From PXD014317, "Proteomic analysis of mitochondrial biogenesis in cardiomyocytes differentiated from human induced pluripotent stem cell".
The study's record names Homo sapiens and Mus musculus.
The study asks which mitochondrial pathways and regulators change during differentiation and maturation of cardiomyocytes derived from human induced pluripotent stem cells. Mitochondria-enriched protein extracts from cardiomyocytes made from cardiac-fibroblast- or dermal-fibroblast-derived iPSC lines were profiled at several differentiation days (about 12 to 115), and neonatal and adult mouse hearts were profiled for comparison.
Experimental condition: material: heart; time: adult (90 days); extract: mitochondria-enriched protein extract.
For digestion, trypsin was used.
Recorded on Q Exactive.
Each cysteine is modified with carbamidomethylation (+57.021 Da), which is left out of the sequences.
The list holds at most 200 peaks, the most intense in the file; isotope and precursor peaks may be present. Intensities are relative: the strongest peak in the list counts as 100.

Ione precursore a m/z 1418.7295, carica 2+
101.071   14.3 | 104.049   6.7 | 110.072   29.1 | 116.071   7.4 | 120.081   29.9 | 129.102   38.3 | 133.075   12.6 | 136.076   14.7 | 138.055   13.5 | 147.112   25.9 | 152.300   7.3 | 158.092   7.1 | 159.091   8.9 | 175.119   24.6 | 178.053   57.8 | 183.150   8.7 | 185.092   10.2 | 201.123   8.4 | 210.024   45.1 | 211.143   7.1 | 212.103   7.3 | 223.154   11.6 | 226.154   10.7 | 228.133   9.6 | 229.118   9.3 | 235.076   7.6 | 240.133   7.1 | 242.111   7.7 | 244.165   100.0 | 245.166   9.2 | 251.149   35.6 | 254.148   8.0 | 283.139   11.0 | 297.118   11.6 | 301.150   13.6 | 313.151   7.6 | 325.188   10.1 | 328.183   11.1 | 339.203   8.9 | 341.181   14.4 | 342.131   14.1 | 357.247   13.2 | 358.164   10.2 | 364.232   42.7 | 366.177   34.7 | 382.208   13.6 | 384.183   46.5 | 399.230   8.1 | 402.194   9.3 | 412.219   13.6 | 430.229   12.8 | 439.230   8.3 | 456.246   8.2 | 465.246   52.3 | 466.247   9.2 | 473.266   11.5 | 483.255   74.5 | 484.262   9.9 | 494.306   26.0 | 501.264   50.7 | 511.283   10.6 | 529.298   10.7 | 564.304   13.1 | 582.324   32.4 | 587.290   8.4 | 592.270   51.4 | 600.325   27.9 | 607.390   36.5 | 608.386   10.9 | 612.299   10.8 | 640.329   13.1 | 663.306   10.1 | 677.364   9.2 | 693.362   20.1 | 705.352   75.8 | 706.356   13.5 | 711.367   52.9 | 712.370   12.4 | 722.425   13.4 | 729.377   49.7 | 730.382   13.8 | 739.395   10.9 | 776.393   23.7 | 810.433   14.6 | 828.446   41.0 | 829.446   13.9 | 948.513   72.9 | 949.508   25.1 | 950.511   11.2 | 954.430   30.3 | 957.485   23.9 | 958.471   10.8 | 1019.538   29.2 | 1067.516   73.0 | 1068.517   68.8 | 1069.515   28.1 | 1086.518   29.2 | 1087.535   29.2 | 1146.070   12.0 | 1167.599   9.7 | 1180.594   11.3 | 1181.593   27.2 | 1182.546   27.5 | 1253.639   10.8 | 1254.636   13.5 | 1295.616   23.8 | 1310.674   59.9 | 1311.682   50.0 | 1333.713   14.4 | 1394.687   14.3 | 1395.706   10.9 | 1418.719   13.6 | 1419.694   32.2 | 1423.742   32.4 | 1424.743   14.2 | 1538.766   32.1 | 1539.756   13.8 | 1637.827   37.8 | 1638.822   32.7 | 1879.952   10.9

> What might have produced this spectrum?
AAGTTVVEVEEIVDIGSFAPEDIHIPK (0.99)

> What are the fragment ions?
110.072: immonium H
120.081: immonium F
129.102: y1-18
147.112: y1
183.150: int IP-28
201.123: int TV
211.143: int IP
223.154: int IH-28
226.154: y2-18
229.118: int VE
244.165: y2
245.166: y2 13C
251.149: int IH
283.139: b4-18
301.150: b4
328.183: int VVE
357.247: y3
364.232: int IHI
366.177: int DIH
384.183: b5-18
402.194: b5
473.266: a6
483.255: b6-18
484.262: b6-18 13C
494.306: y4
501.264: b6
582.324: b7-18
592.270: int PEDIH
600.325: b7
607.390: y5
705.352: int PEDIHI
706.356: int PEDIHI 13C
711.367: b8-18
712.370: b8-18 13C
722.425: y6
729.377: b8
730.382: b8 13C
810.433: b9-18
828.446: b9
829.446: b9 13C
948.513: y8
949.508: y8 13C
950.511: y8 13C2
957.485: b10
1019.538: y9
1086.518: b11
1181.593: b12-18
1253.639: y11
1254.636: y11 13C
1310.674: y12
1311.682: y12 13C
1418.719: precursor^2
1423.742: y13
1424.743: y13 13C
1538.766: y14
1539.756: y14 13C
1637.827: y15
1638.822: y15 13C
1879.952: y17